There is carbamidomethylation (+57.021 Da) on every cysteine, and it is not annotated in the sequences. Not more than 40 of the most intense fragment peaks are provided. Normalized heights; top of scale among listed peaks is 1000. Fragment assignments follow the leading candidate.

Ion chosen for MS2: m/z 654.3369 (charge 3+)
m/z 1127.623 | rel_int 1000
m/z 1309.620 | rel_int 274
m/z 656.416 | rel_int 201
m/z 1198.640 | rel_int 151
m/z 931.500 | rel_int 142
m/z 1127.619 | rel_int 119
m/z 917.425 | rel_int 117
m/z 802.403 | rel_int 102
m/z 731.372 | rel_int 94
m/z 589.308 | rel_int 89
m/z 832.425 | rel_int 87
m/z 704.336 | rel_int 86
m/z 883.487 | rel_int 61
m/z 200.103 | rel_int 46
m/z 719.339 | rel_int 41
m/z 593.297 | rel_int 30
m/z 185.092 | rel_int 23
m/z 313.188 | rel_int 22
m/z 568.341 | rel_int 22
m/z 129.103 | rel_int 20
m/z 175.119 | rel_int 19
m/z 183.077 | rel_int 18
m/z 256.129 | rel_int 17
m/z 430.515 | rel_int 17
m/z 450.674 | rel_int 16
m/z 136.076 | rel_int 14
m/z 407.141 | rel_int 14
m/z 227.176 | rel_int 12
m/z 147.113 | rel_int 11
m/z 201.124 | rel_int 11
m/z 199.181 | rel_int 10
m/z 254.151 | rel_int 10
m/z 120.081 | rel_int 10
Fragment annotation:
175.119 → y1 +R
589.308 → y4 +EWV
704.336 → y5 +D
832.425 → y6 +K
931.500 → y7 +V
1127.623 → y9 +PV
200.103 → b2 +AQ
313.188 → b3 +L
183.077 → b2-NH3
Sequence: AQLAM[Oxidation]MTAPVVKDEWVR [0.65]; AQLAMM[Oxidation]TAPVVKDEWVR [0.35]
Localization is not certain.
Protein: GPR1/FUN34/yaaH family protein (CHLRE_17g702950v5, A0A2K3CP19) | Residues: 22-38 | Precursor neutral mass: 1959.989 Da

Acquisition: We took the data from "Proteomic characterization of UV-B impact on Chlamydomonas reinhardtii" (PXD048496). Source species: Chlamydomonas reinhardtii. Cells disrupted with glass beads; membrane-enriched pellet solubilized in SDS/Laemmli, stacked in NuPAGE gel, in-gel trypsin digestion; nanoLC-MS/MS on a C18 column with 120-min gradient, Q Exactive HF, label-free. Recorded for this sample: material: cells, membrane-enriched pellet; treatment: UV-B; time: 16 h; medium: High Salt Medium. Proteolysis: trypsin. Mass spectrometer: Q Exactive HF.